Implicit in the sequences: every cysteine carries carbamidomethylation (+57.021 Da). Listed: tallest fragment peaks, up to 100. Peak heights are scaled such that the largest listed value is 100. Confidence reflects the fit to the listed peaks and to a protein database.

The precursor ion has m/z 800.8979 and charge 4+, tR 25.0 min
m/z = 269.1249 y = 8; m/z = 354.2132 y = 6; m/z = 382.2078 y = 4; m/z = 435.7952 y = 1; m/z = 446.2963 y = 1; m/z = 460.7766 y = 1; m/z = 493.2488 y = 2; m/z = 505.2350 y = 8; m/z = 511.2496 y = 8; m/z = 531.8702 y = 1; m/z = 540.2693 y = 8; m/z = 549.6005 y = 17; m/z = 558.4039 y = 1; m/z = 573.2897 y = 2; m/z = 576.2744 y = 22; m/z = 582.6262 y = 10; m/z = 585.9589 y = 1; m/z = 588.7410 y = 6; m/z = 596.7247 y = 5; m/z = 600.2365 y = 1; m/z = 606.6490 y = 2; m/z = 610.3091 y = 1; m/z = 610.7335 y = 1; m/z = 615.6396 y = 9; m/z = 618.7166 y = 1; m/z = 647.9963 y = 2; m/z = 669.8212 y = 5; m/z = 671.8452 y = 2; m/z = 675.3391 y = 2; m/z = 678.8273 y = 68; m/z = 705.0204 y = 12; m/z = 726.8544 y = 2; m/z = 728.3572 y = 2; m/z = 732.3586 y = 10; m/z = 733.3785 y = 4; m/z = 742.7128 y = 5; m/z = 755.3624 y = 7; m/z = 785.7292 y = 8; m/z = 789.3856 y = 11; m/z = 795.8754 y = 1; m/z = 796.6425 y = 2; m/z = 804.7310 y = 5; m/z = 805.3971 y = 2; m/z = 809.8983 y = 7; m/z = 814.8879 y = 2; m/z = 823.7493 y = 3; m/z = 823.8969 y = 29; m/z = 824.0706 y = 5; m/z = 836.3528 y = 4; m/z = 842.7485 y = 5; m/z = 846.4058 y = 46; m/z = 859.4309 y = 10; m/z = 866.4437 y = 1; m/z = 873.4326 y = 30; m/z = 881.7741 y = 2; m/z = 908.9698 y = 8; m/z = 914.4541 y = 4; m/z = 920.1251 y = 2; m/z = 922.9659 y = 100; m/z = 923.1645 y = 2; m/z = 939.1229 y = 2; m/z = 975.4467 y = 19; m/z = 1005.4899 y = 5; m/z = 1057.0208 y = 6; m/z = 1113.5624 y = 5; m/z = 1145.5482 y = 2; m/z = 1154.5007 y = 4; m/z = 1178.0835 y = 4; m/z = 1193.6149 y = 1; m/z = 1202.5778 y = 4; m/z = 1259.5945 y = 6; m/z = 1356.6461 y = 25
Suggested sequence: GGVAGR(me2)GGFAQGGHSQGHVVPGGGLEGGGVASQDR
Est. probability: 70%
Measured neutral mass: 3199.562 Da
Labelled peaks: 505.2350 y4, 576.2744 y5, 675.3391 y6, 732.3586 y7, 789.3856 y8, 846.4058 y9, 975.4467 y10, 1145.5482 y12, 1202.5778 y13, 1259.5945 y14, 1356.6461 y15, 678.8273 y15(2+), 728.3572 y16(2+), 805.3971 y26(3+), 726.8544 b16(2+), 755.3624 b17(2+), 823.8969 b18(2+), 549.6005 b18(3+), 873.4326 b19(2+), 582.6262 b19(3+), 922.9659 b20(2+), 615.6396 b20(3+), 647.9963 b21(3+), 1057.0208 b24(2+), 705.0204 b24(3+), 1113.5624 b25(2+), 742.7128 b25(3+), 1178.0835 b26(2+), 785.7292 b26(3+), 804.7310 b27(3+), 823.7493 b28(3+), 842.7485 b29(3+), 669.8212 y15-H2O(2+), 610.3091 b14-H2O(2+), 814.8879 b18-H2O(2+), 914.4541 b20-NH3(2+), 796.6425 p-NH3(4+), 269.1249 internal PGGG, 382.2078 internal PGGGL, 511.2496 internal PGGGLE

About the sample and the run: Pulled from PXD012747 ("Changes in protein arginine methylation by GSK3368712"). Species sampled: Homo sapiens. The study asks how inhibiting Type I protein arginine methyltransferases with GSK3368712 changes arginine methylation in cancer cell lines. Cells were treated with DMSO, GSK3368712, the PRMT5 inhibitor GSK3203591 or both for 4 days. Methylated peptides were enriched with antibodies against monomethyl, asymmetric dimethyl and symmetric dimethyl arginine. The proteins were cleaved with trypsin. Fragmentation used: HCD.